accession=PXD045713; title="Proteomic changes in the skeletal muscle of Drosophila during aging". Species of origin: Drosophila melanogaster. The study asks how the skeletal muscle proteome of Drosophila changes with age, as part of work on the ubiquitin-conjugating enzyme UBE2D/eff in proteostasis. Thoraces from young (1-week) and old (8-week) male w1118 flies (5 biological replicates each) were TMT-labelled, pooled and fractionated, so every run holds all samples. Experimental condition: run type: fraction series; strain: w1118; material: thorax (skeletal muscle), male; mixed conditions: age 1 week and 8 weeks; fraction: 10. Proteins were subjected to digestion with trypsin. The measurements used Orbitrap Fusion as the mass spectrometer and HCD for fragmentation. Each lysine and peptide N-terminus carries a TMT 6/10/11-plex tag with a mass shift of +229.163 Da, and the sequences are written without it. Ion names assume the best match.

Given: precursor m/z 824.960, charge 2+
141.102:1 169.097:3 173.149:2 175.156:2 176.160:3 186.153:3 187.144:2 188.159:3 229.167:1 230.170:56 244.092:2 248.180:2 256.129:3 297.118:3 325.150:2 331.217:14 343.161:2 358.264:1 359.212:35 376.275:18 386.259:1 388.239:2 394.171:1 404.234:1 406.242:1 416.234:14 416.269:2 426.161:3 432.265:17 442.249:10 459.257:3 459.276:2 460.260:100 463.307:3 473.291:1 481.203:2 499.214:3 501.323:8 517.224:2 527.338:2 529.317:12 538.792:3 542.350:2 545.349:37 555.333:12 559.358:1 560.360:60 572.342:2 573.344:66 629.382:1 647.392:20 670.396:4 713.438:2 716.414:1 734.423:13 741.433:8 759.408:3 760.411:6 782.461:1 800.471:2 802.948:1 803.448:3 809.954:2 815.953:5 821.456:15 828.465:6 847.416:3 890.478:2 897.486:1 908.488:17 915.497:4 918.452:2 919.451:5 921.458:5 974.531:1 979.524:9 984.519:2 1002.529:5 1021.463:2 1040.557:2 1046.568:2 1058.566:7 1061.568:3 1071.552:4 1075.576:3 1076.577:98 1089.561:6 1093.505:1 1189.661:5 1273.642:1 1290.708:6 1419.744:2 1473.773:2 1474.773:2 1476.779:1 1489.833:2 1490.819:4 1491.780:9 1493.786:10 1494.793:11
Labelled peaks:
ion	m/z
int. PA-CO	141.10
int. PA	169.10
whole tag	230.17
int. PAS	256.13
a1	331.22
int. PASS	343.16
y1-H2O	358.26
b1	359.21
y1	376.28
a2	432.27
b2-H2O	442.25
b2	460.26
y2	463.31
int. PASSSS	517.22
y9++	538.79
y3-H2O	542.35
a3	545.35
b3-H2O	555.33
y3	560.36
b3	573.34
y4-H2O	629.38
y4	647.39
b4	670.40
a5	713.44
y5-H2O	716.41
y5	734.42
b5	741.43
a6	800.47
y6-H2O	803.45
parent-H2O++	815.95
y6	821.46
b6	828.47
y7-H2O	890.48
b7-H2O	897.49
y7	908.49
b7	915.50
a8	974.53
y8	979.52
b8-H2O	984.52
b8	1002.53
y9-H2O	1058.57
a9	1061.57
b9-H2O	1071.55
y9	1076.58
b9	1089.56
y10	1189.66
b11	1273.64
y11	1290.71
Proposed peptides:
1) ETIPASSSSPSK	near certain
PTMs: only the fixed ones
Calculated mass: 1647.9085 Da
Intensity explained: 81%
Cleavages seen: 11 of 11
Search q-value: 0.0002
Precursor neutral mass: 1647.905 Da
Order not shown by the fragments: none